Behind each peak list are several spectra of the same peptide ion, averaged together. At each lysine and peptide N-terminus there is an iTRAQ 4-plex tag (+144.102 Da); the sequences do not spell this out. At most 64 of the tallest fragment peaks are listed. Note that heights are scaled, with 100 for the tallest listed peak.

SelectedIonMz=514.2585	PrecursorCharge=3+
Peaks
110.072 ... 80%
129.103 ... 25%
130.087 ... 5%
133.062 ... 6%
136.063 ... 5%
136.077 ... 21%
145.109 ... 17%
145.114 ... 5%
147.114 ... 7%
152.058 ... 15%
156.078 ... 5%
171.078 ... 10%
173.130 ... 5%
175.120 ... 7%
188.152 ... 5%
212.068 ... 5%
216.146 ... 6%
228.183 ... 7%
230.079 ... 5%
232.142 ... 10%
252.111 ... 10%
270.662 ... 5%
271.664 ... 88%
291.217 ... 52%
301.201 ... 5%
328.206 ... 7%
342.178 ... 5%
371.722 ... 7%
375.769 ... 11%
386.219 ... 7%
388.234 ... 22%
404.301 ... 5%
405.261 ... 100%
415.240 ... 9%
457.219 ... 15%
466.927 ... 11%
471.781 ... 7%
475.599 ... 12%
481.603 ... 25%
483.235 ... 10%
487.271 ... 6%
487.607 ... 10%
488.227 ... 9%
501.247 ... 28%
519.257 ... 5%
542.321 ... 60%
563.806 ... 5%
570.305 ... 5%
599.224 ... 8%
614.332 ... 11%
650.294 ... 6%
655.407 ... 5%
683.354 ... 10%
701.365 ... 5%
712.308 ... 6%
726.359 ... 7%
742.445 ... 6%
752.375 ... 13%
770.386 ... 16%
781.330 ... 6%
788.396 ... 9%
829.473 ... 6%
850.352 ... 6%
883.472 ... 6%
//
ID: ATS[+79.9663]DLSSIHNK, probability 75%; or AT[+79.9663]SDLSSIHNK, probability 25%
The peaks do not settle the modification site.
Peak annotations under the best match:
110.072 → immonium H
145.109 → tag ion
188.152 → a1
216.146 → b1
252.111 → internal HN
271.664 → y3++
291.217 → y1
328.206 → y4++
371.722 → y5++
386.219 → b3-H3PO4
388.234 → y2-NH3
405.261 → y2
415.240 → y6++
471.781 → y7++
481.603 → precursor-H3PO4+++
501.247 → b4-H3PO4
542.321 → y3
563.806 → y9-H3PO4++
599.224 → b4
614.332 → b5-H3PO4
655.407 → y4
701.365 → b6-H3PO4
712.308 → b5
742.445 → y5
781.330 → b6-H2O
788.396 → b7-H3PO4
829.473 → y6

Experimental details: Sampled organism(s): Plasmodium falciparum. Ion dissociation was performed by HCD.